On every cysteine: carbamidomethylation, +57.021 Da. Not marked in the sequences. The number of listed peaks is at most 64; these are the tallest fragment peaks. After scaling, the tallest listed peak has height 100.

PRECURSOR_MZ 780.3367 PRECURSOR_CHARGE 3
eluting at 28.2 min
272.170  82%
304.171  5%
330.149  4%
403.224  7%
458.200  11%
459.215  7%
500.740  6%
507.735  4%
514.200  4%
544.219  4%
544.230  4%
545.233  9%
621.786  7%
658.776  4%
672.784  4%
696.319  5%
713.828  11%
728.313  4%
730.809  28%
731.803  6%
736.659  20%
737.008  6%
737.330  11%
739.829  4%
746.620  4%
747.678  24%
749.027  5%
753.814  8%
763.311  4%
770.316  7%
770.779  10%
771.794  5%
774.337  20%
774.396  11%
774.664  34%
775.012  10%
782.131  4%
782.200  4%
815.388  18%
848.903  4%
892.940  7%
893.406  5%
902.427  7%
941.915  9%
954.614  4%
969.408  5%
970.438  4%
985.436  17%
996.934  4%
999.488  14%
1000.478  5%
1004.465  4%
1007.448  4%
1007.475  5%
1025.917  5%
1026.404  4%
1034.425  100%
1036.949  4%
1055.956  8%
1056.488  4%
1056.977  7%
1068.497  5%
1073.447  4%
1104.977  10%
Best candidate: MPTQSEEEKLS(ph)PSPTTEDPR
Confidence: probable, 90%
Modified residues: phosphorylation on S11
Formula: C93H152N25O41PS
Precursor mass error: -6.5 ppm
Residues whose order the peaks leave open: E6-S11, P14-D18, P19-R20
Peak identities: y2 (272.170) | b3 (330.149) | b4 (458.200) | b5 (545.233) | b11-98^2 (621.786) | b13-98^2 (713.828) | y19^3 (736.659) | prec-98^3 (747.678) | b13-18^2 (753.814) | prec-18^3 (774.337) | prec-17^3 (774.664) | y7 (815.388) | y15-98^2 (848.903) | y8 (902.427) | b18-98^2 (985.436) | y17-17^2 (996.934) | y9 (999.488) | b18-17^2 (1025.917) | b18^2 (1034.425) | y18^2 (1055.956) | y10-98 (1068.497)

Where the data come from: Biological source: Homo sapiens. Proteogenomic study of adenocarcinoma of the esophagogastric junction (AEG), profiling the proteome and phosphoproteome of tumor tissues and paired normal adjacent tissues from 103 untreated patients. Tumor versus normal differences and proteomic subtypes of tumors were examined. Enzymatic digestion was performed using trypsin. Measurements were performed with autoflex as the instrument.